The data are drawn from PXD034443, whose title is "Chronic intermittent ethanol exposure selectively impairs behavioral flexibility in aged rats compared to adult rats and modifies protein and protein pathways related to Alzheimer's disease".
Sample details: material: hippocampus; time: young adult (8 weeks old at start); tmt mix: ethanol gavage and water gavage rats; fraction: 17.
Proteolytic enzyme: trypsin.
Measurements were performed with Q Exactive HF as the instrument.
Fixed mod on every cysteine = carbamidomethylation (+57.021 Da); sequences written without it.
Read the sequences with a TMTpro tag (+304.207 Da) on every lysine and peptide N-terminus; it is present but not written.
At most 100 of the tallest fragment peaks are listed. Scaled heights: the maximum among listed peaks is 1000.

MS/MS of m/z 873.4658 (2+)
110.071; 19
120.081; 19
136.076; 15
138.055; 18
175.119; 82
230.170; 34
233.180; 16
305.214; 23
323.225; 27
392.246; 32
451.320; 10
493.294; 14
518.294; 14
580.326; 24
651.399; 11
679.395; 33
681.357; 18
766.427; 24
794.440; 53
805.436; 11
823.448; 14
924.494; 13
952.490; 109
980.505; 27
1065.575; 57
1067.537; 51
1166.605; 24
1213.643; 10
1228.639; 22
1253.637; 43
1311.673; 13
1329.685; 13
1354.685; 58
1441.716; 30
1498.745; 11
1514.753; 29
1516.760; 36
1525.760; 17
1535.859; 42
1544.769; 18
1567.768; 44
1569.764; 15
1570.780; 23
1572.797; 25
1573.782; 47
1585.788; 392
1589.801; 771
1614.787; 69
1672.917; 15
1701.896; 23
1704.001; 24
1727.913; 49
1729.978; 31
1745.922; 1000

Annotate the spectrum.
136.076 → Imm-Y
175.119 → y1
305.214 → cleaved tag
392.246 → b1
493.294 → b2
518.294 → y4
580.326 → b3
651.399 → a4
679.395 → b4
681.357 → y5
766.427 → b5
794.440 → y6
805.436 → b6-H2O
823.448 → b6
924.494 → a7
952.490 → b7
980.505 → y8
1065.575 → b8
1067.537 → y9
1166.605 → y10
1228.639 → b9
1253.637 → y11
1311.673 → b10-H2O
1329.685 → b10
1354.685 → y12
1745.922 → p

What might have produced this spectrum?
  STSVSGEIYTLER: very strong

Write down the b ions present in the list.
b1, b2, b3, b4, b5, b6, b7, b8, b9 and b10.

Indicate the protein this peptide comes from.
Regulating synaptic membrane exocytosis protein 1 (Rims1, Q9JIR4), residues 1321 to 1333.

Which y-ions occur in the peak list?
y1, y4, y5, y6, y8, y9, y10, y11 and y12.

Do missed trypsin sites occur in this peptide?
Zero.